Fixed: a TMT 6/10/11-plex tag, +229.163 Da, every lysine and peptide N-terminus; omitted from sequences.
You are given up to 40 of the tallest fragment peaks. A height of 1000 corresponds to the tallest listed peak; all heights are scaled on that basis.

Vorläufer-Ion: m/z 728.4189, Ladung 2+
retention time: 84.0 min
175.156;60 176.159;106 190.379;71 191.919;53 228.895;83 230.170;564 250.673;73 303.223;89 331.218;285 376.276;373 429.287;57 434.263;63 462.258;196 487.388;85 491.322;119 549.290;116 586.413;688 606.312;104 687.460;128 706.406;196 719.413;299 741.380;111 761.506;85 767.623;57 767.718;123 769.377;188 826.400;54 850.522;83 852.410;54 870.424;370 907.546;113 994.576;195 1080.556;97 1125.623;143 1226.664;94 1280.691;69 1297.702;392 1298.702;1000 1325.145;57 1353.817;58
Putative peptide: TMSGYTPLK (99%)
Modified residues: only the fixed ones
Molecular formula: C60[13C]8H112N12[15N]2O18S
Mass error: +1.6 ppm
Intensity explained: 60%
Cleavages seen: 7 of 8
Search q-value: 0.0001
Precursor neutral mass: 1454.823 Da
Assignments:
175.156;60(?) 176.159;106(?) 190.379;71(?) 191.919;53(?) 228.895;83(?) 230.170;564(cleaved tag) 250.673;73(?) 303.223;89(a1) 331.218;285(b1) 376.276;373(y1) 429.287;57(?) 434.263;63(a2) 462.258;196(b2) 487.388;85(?) 491.322;119(?) 549.290;116(b3) 586.413;688(y3) 606.312;104(b4) 687.460;128(y4) 706.406;196(?) 719.413;299(prec-H2O(2+)) 741.380;111(a5) 761.506;85(?) 767.623;57(?) 767.718;123(?) 769.377;188(b5) 826.400;54(?) 850.522;83(y5) 852.410;54(b6-H2O) 870.424;370(b6) 907.546;113(y6) 994.576;195(y7) 1080.556;97(b8) 1125.623;143(y8) 1226.664;94(?) 1280.691;69(?) 1297.702;392(?) 1298.702;1000(?) 1325.145;57(?) 1353.817;58(?)

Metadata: Sample source (organism): Lacticaseibacillus rhamnosus. Digestion enzyme: trypsin. Tandem mass spectra were obtained by HCD.